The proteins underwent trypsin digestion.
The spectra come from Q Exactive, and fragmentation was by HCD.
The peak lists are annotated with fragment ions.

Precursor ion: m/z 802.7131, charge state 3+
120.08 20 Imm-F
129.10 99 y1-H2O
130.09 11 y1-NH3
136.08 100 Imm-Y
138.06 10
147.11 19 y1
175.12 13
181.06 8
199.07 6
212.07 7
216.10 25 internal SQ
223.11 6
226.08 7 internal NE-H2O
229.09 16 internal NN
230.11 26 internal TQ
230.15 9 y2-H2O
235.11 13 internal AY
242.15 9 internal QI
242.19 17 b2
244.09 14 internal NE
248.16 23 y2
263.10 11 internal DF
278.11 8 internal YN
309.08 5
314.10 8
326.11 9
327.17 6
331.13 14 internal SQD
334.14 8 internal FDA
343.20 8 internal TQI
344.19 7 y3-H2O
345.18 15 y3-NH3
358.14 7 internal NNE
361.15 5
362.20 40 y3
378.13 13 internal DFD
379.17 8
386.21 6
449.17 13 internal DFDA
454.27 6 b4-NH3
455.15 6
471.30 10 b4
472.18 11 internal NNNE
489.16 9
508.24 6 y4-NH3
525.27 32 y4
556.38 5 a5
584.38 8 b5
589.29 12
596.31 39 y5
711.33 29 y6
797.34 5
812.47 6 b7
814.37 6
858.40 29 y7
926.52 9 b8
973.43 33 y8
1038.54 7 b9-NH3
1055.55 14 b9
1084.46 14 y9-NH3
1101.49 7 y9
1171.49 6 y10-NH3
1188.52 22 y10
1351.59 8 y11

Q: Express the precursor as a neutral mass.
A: The neutral mass is 2405.117 Da, from (m/z − 1.00728) × 3.

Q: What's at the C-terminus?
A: It is lysine (K).

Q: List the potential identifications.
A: LKTQINNNEYSQDFDAYNTK (99%)

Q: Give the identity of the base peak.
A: mz=136.08; ion=Imm-Y; description=the immonium ion of tyrosine

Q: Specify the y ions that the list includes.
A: y1, y2, y3, y4, y5, y6, y7, y8, y9, y10 and y11.

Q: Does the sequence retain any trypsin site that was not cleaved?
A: 1, on the C-terminal side of K2.